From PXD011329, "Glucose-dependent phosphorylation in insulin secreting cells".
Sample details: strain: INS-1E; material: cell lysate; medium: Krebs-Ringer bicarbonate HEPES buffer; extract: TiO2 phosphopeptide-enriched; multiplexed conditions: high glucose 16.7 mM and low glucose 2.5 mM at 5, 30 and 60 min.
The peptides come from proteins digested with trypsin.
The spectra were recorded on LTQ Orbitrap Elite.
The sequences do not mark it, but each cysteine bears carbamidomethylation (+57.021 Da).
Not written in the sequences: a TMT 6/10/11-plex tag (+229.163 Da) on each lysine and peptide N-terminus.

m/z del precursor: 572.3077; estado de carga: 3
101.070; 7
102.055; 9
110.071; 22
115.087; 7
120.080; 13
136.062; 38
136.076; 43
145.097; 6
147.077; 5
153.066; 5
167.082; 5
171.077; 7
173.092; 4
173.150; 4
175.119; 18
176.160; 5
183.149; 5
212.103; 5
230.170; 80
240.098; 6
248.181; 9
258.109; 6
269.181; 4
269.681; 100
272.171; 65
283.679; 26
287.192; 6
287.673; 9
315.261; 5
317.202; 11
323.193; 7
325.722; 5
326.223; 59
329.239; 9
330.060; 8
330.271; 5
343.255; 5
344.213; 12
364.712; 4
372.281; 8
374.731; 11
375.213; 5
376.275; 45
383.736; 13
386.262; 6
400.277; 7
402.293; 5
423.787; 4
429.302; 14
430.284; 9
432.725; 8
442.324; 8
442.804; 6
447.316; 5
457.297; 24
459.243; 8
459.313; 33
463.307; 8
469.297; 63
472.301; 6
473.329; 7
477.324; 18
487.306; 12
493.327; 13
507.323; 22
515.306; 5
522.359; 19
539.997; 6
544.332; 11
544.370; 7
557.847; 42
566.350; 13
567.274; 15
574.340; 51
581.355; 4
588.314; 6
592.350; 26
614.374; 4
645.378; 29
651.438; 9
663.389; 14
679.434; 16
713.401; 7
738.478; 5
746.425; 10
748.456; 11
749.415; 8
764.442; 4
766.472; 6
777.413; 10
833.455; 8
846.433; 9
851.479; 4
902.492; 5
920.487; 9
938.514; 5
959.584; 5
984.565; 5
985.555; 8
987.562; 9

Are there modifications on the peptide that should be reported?
Yes. To be listed: phosphorylation on S3.

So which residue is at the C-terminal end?
Lysine (K).

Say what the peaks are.
230.17 cleaved tag; 287.19 b(1); 287.67 y(3)-H2O²⁺; 323.19 y(4)-H2O²⁺; 372.28 a(2); 376.28 y(1); 400.28 b(2); 459.31 y(2)-H2O; 469.30 b(3)-H3PO4; 477.32 y(2); 566.35 b(4)-H3PO4; 567.27 b(3); 574.34 y(3)-H2O; 592.35 y(3); 645.38 y(4)-H2O; 663.39 y(4); 679.43 b(5)-H3PO4; 746.43 y(5)-H2O; 749.42 a(5); 764.44 y(5); 766.47 b(6)-H3PO4; 777.41 b(5); 833.46 y(6)-H2O; 846.43 b(6)-H2O; 851.48 y(6); 920.49 y(7)-H2O

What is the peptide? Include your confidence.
{"GLS[Phospho]PLSSTADTK": "very high, 99%"}

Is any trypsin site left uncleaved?
None present.